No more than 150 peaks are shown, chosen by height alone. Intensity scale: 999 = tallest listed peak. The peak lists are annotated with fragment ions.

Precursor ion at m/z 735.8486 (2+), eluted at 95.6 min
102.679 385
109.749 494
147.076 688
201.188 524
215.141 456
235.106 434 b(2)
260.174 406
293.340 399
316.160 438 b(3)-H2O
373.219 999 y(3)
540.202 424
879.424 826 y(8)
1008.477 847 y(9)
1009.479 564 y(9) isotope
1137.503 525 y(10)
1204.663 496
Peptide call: FSVEEQGSYAPTR
P(correct): 0.90
Mods: none
Calculated monoisotopic mass: 1469.6787 Da
Precursor error: +2.7 ppm
Matched intensity: 52%
Backbone bonds with an ion: 5 of 12
Observed mass: 1469.683 Da
Order not shown by the fragments: F1-S2, Q6-A10, P11-R13

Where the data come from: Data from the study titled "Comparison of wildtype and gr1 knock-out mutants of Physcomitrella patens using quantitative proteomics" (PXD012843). Biological source: Physcomitrium patens. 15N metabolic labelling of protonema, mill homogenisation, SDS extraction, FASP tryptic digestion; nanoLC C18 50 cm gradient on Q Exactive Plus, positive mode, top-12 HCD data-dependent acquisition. Recorded for this sample: material: protonema; treatment: high light; time: 1 h; mixed genotypes: wild type background (plastid roGFP2 sensor line) and gr1 knockout. The proteins underwent trypsin digestion. Fragmentation type: HCD.